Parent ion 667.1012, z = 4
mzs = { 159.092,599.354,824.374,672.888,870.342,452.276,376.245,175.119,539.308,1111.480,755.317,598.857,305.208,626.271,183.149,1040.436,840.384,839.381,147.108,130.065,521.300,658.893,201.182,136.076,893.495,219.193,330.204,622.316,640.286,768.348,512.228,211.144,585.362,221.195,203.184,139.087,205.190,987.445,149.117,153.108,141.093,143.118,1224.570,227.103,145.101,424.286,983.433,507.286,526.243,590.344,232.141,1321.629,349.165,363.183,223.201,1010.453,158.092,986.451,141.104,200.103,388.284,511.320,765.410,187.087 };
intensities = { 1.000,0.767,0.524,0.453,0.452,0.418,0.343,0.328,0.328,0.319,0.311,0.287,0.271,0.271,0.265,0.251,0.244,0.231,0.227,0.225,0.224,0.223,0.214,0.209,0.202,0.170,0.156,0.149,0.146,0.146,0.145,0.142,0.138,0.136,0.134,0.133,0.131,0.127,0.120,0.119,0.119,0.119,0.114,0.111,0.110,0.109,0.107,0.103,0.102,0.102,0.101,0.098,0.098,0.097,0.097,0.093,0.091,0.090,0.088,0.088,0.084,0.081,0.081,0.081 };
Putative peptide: [+304.2054]-FSPEK[+304.2054]FPLAGLDENYC[+71.0371]R
Probability correct: 90%
Formula: C107[13C]14H185N29[15N]2O34S; Calculated mass: 2664.3831 Da; Matched intensity: 45%; Residues whose order the peaks leave open: P3-E4
Annotated peaks: b5++ 599.354, b6++ 672.888, y6 870.342, b1 452.276, y1 175.119, b2 539.308, y9 1111.480, y5 755.317, y4 626.271, int. PL-CO 183.149, y8 1040.436, b2-H2O 521.300, imm. Y 136.076, y3 512.228, int. PL 211.144, y10 1224.570, int. PE 227.103, a1 424.286, y7 983.433, b5-H2O++ 590.344, y11 1321.629, y2 349.165, y1-NH3 158.092, a2 511.320, b4 765.410

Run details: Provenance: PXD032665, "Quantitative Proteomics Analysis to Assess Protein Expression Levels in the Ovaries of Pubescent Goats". The sample was taken from Capra hircus. The sample: strain: Anhui white goat; material: ovary; itraq mix: prepubertal and pubertal ovaries. Protein cleavage by trypsin. Instrument | Q Exactive HF.